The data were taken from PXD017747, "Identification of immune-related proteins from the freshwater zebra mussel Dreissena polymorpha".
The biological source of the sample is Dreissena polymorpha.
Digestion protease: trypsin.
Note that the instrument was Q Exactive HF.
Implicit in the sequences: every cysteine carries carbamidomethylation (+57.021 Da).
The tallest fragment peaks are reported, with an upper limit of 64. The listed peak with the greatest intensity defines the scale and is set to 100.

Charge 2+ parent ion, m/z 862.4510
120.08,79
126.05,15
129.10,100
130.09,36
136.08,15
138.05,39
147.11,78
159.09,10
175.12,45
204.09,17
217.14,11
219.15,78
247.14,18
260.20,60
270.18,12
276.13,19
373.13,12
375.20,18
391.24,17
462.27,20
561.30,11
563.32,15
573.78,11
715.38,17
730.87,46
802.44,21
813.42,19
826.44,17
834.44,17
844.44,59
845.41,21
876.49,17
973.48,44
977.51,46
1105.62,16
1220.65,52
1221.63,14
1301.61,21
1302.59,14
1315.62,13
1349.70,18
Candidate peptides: {"VFQEDKTELATAMIK": 0.99}
PTMs: none; Chemical formula: C76H126N18O25S; Monoisotopic mass: 1722.8862 Da; Error: +0.7 ppm; Bond coverage: 10 of 14; From protein: C1q domain-containing protein (DPMN_190397, A0A9D4DU40); Location: 68-82; Species: Dreissena polymorpha; Observed mass: 1722.887 Da; Stretches of unproven order: V1-F2, K6-T7, E8-A10
Ions assigned: y1-H2O 129.10 | immonium F 120.08 | y1 147.11 | a2 219.15 | y2 260.20 | y11 1220.65 | y13-NH3++ 730.87 | y1-NH3 130.09 | y4 462.27 | internal-FQ 276.13 | b3 375.20 | y12 1349.70 | b2 247.14 | y8 876.49 | y3 391.24 | y10 1105.62 | y5 563.32 | internal-QED 373.13